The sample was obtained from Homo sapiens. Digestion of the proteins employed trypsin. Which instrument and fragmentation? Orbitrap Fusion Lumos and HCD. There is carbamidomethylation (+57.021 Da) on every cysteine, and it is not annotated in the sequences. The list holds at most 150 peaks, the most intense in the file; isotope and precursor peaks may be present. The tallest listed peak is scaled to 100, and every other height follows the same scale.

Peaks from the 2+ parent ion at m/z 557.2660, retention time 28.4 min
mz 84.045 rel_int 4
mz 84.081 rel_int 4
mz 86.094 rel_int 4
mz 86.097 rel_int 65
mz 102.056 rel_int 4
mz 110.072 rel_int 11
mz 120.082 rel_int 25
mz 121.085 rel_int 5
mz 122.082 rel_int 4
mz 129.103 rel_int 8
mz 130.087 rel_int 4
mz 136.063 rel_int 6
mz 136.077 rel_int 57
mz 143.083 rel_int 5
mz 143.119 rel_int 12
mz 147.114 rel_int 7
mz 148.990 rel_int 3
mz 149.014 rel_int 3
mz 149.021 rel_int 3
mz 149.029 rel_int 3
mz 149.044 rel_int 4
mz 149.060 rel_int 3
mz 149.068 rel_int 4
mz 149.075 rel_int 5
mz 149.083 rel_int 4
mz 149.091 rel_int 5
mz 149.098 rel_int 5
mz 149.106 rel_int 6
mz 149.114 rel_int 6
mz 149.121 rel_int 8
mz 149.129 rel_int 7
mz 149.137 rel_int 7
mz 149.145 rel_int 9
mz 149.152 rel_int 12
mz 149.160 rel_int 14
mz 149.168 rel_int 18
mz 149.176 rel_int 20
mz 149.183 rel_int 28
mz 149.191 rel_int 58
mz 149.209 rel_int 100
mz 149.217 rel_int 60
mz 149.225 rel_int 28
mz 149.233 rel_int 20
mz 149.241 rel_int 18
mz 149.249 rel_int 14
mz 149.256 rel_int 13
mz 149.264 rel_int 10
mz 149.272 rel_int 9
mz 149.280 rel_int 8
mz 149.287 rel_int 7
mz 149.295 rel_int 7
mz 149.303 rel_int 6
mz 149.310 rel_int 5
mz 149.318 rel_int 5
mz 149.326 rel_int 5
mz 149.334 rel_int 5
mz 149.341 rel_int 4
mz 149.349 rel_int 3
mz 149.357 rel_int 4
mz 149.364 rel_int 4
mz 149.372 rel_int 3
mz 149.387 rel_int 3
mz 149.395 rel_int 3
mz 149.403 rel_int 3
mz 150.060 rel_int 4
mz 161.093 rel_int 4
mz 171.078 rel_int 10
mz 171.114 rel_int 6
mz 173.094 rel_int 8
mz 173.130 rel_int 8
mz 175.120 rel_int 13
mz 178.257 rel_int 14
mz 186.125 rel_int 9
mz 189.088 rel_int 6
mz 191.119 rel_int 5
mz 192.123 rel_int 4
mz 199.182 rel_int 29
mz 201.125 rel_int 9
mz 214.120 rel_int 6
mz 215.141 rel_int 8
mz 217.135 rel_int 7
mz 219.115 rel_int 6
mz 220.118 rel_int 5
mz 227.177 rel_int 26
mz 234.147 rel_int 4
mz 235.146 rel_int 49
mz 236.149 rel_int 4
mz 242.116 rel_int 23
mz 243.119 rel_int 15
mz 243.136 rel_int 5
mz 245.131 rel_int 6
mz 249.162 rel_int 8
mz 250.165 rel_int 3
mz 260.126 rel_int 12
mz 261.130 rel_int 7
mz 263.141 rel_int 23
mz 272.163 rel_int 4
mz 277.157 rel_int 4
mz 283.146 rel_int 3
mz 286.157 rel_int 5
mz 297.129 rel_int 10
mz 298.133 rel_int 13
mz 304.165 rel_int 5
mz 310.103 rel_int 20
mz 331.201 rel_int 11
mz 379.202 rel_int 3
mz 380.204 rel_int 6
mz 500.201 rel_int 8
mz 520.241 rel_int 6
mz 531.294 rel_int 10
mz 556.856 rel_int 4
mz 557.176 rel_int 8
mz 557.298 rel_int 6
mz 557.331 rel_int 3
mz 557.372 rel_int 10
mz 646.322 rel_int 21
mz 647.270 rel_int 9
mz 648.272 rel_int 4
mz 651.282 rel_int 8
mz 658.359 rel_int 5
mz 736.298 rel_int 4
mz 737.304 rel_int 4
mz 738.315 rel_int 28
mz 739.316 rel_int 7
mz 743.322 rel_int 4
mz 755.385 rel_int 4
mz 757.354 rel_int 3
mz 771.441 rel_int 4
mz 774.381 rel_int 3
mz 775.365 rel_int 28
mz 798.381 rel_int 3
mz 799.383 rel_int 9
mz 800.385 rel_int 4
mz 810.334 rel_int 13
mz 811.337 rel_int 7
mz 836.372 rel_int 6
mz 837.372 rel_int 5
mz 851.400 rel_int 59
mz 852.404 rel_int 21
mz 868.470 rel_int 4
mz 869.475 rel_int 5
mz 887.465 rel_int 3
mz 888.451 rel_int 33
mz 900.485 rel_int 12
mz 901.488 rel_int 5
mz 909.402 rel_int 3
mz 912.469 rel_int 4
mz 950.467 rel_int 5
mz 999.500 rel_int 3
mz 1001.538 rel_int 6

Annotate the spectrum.
86.097 Imm-L/I, 851.400 y7, 136.077 Imm-Y, 235.146 a2, 738.315 y6, 263.141 b2, 852.404 y7 13C, 175.120 y1, 651.282 y5, 739.316 y6 13C, 520.241 y4, 245.131 b2-H2O, 286.157 y2-H2O, 304.165 y2, 950.467 y8, 84.045 Imm-E-H2O, 102.056 Imm-E, 236.149 a2 13C

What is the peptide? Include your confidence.
YVLSMSEER
Confidence: confident

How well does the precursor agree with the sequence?
The calculated value is m/z 557.2659, and the resulting error is +0.2 ppm.

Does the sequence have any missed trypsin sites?
No site was missed.

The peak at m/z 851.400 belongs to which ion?
Peak at m/z 851.400, assigned y7: the last 7 residues (LSMSEER), charge 1+.